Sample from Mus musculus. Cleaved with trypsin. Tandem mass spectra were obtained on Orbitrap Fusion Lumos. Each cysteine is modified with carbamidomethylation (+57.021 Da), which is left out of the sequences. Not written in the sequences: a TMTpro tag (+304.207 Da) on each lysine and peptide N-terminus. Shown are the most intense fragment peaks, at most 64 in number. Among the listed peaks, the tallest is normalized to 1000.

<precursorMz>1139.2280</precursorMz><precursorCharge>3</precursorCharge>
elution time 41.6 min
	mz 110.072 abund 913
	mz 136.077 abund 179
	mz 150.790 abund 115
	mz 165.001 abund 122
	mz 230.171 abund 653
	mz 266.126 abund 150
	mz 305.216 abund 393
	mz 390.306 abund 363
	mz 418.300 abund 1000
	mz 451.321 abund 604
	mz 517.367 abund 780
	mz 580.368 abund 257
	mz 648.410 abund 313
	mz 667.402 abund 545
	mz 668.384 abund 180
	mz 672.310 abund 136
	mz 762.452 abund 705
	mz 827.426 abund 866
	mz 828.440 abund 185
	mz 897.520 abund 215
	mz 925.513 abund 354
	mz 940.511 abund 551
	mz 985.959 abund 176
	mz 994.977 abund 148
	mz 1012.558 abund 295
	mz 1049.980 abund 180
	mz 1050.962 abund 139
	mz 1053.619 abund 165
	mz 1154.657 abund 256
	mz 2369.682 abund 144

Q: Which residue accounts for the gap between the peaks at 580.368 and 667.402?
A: gap=87.034; residue=serine (S); residue mass=87.032

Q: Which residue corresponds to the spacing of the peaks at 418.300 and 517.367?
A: That is a gap of 99.067, so it matches valine (V) (residue mass 99.068).

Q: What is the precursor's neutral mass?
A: 3414.662 Da, from (m/z − 1.00728) × 3.

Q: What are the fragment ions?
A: 110.072 is Imm-H, 136.077 is Imm-Y, 266.126 is internal-HQ, 305.216 is whole tag, 390.306 is a1, 418.300 is b1, 451.321 is y1, 517.367 is b2, 580.368 is y2, 648.410 is b3, 667.402 is y3, 762.452 is b4, 827.426 is y4, 897.520 is a5, 925.513 is b5, 940.511 is y5, 985.959 is b15 2+, 1012.558 is b6, 1049.980 is b16 2+, 1154.657 is y7

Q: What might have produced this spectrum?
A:
#1 LVMNYSSSSQEMGDHQYTIICSEK (prob. 99%)

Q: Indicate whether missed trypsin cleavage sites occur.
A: The peptide contains none.

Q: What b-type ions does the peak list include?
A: b1, b2, b3, b4, b5, b6, b15 and b16.

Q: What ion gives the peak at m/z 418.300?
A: The signal at m/z 418.300 corresponds to b1, namely the first residue (L), charge 1+.

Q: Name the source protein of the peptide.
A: Syntaxin-binding protein 5-like (Stxbp5l, Q5DQR4), residues 932 to 955.